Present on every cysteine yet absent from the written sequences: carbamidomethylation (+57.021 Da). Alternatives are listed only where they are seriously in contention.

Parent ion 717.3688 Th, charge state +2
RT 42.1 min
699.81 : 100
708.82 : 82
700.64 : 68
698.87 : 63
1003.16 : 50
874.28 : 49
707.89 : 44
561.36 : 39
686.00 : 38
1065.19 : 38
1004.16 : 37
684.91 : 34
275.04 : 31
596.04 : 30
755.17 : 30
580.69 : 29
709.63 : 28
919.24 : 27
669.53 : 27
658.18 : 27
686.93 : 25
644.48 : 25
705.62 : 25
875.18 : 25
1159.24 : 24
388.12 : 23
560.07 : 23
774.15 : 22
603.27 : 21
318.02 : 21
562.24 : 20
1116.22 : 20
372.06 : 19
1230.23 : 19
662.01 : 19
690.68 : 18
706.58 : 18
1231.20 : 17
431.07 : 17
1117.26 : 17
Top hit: GM(+15.99)ILETDGNVIAGK (very high)
Elemental formula: C60H104N16O22S
Calculated monoisotopic mass: 1432.7232 Da
Precursor mass error: -0.1 ppm
Matched intensity: 31%
Bond coverage: 6 of 13
Order taken from the database: G1-I3, T6-D7, G8-V10, A12-K14
Labelled peaks:
275.04  y3
318.02  b3
388.12  y4
431.07  b4
560.07  b5
658.18  y7
707.89  precursor-18^2
755.17  y8-18
874.28  y9
875.18  y9 isotope
919.24  a9
1003.16  y10
1004.16  y10 isotope

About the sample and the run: For digestion, trypsin was used. Spectra were acquired by CID fragmentation. Fragments were measured at unit resolution, so match them within 0.5 m/z.